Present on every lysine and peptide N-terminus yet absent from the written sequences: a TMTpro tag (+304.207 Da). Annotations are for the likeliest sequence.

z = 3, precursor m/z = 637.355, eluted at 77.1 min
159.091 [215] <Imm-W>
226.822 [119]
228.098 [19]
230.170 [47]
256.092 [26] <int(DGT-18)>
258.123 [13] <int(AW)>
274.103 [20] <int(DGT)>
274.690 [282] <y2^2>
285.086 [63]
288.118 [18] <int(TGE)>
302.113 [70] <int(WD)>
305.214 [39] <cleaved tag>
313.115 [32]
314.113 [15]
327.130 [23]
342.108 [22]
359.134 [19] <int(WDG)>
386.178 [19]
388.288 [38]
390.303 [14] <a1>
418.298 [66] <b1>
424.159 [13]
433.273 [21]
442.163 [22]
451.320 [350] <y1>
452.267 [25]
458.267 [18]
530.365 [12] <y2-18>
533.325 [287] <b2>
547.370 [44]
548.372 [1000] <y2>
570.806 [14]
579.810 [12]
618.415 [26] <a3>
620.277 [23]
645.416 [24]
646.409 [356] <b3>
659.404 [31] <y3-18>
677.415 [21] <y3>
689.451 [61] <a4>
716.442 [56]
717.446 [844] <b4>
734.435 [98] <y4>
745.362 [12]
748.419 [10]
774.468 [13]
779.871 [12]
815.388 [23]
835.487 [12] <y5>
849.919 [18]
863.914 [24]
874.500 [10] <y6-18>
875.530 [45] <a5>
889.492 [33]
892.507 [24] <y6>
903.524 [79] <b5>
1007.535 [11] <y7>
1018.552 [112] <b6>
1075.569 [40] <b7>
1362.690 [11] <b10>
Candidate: LDLAWDGTGEPK
Match confidence: 99%
Mods: only the fixed ones; Molecular formula: C74[13C]14H138N16[15N]4O26; Theoretical neutral mass: 1909.0442 Da; Share of listed intensity explained: 84%; Bond coverage: 11 of 11; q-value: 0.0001; Measured neutral mass: 1909.043 Da; Order taken from the database: none

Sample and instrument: The proteins had been digested by trypsin. Acquired on Orbitrap Fusion Lumos.